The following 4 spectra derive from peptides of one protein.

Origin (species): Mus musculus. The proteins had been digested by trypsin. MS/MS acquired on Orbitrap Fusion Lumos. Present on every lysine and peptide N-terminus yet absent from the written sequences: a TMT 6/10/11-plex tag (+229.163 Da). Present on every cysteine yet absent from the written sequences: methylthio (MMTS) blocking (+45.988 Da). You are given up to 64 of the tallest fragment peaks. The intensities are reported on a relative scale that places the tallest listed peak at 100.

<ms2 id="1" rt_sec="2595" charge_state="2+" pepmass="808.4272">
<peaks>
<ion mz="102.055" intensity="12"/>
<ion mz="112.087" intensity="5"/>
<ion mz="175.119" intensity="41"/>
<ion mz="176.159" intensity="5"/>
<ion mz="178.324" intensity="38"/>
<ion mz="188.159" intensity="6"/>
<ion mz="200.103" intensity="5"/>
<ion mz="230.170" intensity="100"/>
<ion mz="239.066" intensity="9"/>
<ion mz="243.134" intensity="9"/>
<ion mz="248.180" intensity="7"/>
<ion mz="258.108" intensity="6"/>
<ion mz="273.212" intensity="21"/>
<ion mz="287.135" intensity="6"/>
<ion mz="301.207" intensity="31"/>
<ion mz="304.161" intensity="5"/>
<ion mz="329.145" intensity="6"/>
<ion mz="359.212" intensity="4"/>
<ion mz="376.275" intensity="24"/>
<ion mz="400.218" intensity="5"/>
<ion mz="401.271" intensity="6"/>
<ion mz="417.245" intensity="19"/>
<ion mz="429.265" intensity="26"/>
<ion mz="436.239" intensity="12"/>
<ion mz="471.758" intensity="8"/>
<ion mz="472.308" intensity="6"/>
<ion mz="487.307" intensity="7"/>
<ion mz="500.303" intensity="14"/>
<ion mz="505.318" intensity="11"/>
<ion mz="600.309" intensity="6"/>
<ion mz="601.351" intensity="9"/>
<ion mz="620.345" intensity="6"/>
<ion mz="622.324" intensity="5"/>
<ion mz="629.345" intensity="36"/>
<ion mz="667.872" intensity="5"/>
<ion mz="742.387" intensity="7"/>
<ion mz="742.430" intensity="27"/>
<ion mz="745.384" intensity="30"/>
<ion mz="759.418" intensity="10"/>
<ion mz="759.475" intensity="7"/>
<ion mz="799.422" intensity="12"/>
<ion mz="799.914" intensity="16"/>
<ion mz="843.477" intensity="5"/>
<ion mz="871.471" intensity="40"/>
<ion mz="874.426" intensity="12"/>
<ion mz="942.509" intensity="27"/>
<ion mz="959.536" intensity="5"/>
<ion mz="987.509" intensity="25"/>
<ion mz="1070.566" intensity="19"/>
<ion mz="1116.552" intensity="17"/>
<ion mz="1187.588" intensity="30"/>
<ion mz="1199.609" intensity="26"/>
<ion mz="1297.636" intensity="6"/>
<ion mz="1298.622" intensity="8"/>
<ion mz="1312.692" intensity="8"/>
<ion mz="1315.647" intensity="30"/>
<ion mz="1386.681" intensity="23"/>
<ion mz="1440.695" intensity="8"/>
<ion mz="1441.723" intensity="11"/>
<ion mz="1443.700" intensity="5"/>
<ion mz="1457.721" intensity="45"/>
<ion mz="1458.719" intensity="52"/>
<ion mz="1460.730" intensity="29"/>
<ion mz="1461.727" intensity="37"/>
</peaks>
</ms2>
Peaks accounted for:
175.12  y1 +R
304.16  y2 +Q[+0.9840]
417.25  y3 +L
745.38  y6 +AQE
874.43  y7 +E
987.51  y8 +L
1116.55  y9 +E
1187.59  y10 +A
1315.65  y11 +Q
301.21  b1 +A
429.27  b2 +Q
500.30  b3 +A
629.35  b4 +E
742.43  b5 +L
871.47  b6 +E
942.51  b7 +A
1070.57  b8 +Q
1199.61  b9 +E
1312.69  b10 +L
1441.72  b11 +Q[+0.9840]
287.14  y2-17
400.22  y3-17
1297.64  y11-18
1298.62  y11-17
273.21  a1
401.27  a2
472.31  a3
601.35  a4
843.48  a6
799.42  precursor-18(2+)
799.91  precursor-17(2+)
200.10  QA internal
243.13  EL internal
258.11  QE internal
329.15  QAE internal
102.06  immonium E
112.09  immonium R-17
230.17  tag ion
Ranked matches: {"AQAELEAQELQ[+0.9840]R": 0.99}

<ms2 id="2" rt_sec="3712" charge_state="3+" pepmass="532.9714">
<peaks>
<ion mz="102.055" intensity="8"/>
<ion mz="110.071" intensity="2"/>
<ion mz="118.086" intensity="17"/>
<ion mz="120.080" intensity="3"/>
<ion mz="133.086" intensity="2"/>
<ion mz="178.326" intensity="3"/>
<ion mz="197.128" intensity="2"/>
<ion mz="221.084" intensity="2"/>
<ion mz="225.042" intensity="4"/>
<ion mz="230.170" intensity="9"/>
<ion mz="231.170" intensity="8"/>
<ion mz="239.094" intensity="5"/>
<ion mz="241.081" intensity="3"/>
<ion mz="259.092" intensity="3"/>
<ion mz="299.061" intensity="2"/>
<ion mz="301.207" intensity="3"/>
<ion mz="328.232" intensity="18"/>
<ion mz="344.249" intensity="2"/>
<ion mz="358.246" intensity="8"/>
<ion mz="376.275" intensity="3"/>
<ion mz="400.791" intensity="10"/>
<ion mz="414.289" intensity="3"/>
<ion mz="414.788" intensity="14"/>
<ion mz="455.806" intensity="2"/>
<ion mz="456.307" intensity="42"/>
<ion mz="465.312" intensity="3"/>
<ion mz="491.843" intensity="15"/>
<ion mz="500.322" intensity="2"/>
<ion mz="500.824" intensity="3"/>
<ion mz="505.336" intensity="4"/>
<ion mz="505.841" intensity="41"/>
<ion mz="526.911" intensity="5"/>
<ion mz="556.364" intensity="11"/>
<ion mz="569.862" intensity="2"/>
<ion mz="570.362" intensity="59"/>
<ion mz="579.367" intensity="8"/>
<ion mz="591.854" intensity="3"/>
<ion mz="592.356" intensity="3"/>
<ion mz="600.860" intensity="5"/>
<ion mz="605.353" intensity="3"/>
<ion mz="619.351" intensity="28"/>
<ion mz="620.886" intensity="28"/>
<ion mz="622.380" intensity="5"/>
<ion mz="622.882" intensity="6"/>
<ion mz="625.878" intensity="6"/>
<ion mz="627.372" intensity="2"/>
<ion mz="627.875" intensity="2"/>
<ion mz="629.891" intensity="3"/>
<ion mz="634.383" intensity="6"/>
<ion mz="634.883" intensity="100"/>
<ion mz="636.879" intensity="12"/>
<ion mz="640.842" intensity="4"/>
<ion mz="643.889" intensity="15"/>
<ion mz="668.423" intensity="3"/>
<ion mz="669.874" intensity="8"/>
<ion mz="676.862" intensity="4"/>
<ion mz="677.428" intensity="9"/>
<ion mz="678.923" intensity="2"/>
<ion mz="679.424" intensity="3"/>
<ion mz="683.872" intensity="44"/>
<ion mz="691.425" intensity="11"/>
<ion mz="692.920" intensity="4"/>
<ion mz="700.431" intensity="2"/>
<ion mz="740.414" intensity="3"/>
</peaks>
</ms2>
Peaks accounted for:
118.09  y1 +V
231.17  y2 +L
358.25  b2(2+) +KQ
414.79  b3(2+) +I
619.35  b6(2+) +T[+79.9663]VE
683.87  b7(2+) +E
740.41  b8(2+) +L
456.31  b4-98(2+)
505.84  b5-98(2+)
570.36  b6-98(2+)
634.88  b7-98(2+)
691.43  b8-98(2+)
241.08  EE-18 internal
259.09  EE internal
102.06  immonium E
230.17  tag ion
Ranked matches: {"KQIT[+79.9663]VEELV": 0.99}

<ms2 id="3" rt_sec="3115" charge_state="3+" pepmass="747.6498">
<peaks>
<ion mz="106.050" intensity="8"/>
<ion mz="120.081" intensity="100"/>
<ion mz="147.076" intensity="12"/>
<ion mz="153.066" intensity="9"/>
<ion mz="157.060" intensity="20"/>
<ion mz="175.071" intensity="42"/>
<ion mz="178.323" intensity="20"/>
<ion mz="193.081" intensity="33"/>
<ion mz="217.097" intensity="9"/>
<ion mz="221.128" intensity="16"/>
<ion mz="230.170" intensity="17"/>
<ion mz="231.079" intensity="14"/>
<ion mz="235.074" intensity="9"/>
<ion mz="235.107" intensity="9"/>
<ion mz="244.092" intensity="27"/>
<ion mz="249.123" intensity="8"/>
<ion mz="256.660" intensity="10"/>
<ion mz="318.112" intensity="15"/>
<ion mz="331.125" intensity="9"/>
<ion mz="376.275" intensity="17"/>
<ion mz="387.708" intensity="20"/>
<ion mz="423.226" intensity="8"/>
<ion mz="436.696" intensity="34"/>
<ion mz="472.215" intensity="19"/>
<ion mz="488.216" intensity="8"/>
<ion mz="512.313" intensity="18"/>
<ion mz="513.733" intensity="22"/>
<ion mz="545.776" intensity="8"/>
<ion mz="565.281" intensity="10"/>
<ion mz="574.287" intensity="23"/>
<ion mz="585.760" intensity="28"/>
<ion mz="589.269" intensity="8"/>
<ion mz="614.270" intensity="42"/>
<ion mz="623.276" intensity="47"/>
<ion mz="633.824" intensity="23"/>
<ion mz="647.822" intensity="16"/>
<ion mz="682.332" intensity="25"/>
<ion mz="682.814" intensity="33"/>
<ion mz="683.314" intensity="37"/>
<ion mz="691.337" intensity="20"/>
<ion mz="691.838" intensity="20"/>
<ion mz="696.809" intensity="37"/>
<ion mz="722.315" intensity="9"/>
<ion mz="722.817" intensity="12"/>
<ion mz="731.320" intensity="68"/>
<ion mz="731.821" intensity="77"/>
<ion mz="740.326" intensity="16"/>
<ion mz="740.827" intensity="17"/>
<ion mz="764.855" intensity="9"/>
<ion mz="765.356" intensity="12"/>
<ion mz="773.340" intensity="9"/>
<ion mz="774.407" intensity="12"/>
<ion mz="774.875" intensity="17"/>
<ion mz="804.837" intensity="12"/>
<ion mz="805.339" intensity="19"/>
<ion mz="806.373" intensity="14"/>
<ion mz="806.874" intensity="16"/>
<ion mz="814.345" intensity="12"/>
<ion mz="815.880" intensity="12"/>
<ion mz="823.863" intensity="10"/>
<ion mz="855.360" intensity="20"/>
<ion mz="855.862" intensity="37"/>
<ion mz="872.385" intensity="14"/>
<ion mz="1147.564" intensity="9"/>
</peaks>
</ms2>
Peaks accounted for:
106.05  y1 +S
193.08  y2 +S
872.39  b5
436.70  b5(2+)
472.22  b6(2+) +A
623.28  b10(2+)
696.81  b11(2+) +F
740.33  b12(2+) +S
175.07  y2-18
512.31  b3-98
256.66  b3-98(2+)
774.41  b5-98
855.36  b5-17
387.71  b5-98(2+)
423.23  b6-98(2+)
513.73  b7-18(2+)
545.78  b9-98(2+)
585.76  b9-18(2+)
1147.56  b10-98
574.29  b10-98(2+)
614.27  b10-18(2+)
647.82  b11-98(2+)
691.34  b12-98(2+)
731.32  b12-18(2+)
764.86  b13-98(2+)
804.84  b13-18(2+)
217.10  FS-18 internal
221.13  TF-28 internal
235.07  SM[+15.9949] internal
235.11  FS internal
249.12  TF internal
120.08  immonium F
230.17  tag ion
691.84  b12-98(2+)+i
731.82  b12-18(2+)+i
740.83  b12(2+)+i
765.36  b13-98(2+)+i
805.34  b13-18(2+)+i
Ranked matches: {"RGS[+79.9663]FDATGSGFSM[+15.9949]TFSSSS": 0.99}

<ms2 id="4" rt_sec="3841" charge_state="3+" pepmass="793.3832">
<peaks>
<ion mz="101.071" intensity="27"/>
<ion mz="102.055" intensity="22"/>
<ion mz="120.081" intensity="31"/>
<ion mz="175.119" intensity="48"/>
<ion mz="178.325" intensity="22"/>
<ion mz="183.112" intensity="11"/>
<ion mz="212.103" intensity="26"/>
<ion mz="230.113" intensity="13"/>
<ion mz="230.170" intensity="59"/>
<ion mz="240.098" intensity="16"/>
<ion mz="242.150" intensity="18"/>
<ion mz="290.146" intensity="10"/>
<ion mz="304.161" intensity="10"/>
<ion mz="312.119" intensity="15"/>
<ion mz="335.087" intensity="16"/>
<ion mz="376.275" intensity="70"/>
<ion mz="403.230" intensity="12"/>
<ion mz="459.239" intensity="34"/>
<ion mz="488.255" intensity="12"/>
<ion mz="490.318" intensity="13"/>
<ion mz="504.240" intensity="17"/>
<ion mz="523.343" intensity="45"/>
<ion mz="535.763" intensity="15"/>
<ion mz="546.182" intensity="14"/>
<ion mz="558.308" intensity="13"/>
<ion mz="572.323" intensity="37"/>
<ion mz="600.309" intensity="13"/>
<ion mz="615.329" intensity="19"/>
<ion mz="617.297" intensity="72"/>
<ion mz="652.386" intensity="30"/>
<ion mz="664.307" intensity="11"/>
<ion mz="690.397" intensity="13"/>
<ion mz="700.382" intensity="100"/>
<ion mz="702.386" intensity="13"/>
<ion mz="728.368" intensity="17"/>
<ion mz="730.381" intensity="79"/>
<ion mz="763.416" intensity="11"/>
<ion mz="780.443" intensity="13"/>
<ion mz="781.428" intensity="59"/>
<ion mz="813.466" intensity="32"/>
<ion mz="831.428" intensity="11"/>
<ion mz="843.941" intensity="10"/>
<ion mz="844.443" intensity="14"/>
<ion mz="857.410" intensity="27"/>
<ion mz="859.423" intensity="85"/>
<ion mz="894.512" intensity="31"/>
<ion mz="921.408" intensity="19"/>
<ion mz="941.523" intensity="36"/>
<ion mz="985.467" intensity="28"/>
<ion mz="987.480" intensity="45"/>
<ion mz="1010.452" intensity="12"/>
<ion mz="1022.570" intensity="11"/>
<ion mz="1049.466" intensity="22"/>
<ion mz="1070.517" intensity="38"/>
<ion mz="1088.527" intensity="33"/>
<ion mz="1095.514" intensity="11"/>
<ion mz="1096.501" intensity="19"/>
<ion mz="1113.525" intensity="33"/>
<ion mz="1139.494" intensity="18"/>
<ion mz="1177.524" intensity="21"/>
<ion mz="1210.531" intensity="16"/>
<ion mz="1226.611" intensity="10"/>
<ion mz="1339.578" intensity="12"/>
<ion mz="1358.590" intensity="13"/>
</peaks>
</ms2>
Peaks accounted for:
175.12  y1 +R
290.15  y2 +D
403.23  y3 +L
664.31  y5 +NM[+15.9949]
921.41  y7 +EQ
1049.47  y8 +Q
1177.52  y9 +Q
488.26  b2 +EE
617.30  b3 +E
730.38  b4 +L
859.42  b5 +Q[+0.9840]
987.48  b6 +Q
1088.53  b7 +T
600.31  y5-64
728.37  y6-64
857.41  y7-64
985.47  y8-64
1113.53  y9-64
1226.61  y10-64
1070.52  b7-18
702.39  a4
831.43  a5
101.07  immonium Q
102.06  immonium E
230.17  tag ion
Ranked matches: {"EEELQ[+0.9840]QTLQQEQNM[+15.9949]LDR": 0.98}

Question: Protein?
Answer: Plectin (Plec, Q9QXS1).